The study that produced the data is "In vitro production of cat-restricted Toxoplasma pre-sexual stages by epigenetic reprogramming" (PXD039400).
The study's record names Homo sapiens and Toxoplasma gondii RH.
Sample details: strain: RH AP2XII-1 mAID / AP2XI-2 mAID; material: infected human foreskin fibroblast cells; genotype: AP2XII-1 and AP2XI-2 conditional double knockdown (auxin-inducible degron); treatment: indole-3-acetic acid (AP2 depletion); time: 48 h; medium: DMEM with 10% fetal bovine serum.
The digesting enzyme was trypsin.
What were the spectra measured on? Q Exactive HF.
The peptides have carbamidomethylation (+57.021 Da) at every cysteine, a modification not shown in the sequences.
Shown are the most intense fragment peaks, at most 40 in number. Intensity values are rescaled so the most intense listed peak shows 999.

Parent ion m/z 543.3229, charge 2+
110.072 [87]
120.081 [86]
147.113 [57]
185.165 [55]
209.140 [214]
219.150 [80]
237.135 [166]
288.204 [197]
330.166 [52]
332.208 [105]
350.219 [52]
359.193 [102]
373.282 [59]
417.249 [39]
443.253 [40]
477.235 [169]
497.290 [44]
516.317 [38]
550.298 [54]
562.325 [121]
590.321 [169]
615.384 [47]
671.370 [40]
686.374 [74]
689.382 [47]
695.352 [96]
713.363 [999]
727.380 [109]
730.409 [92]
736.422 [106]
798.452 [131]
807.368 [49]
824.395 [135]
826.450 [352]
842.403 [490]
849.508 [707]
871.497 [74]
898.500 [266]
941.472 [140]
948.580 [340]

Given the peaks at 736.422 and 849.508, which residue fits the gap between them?
They sit 113.086 apart, and that matches leucine or isoleucine (L/I) (residue mass 113.084).

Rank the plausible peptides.
HVLFTDLIK [very high, 99%]

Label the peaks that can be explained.
m/z 110.072: imm. H
m/z 120.081: imm. F
m/z 147.113: y1+
m/z 209.140: a2+
m/z 237.135: b2+
m/z 330.166: internal TDL
m/z 332.208: b3-H2O+
m/z 350.219: b3+
m/z 373.282: y3+
m/z 443.253: internal TDLI
m/z 477.235: internal LFTD
m/z 497.290: b4+
m/z 695.352: b6-H2O+
m/z 713.363: b6+
m/z 736.422: y6+
m/z 798.452: a7+
m/z 826.450: b7+
m/z 849.508: y7+
m/z 948.580: y8+

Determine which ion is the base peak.
mz=713.363; ion=b6+; description=the first 6 residues (HVLFTD), charge 1+

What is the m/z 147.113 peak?
m/z 147.113 is identified as y1+, representing the last residue (K), charge 1+.

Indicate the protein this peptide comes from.
Importin-alpha re-exporter, putative (BN1205_056990, A0A125YW03, Toxoplasma gondii), residues 789 to 797.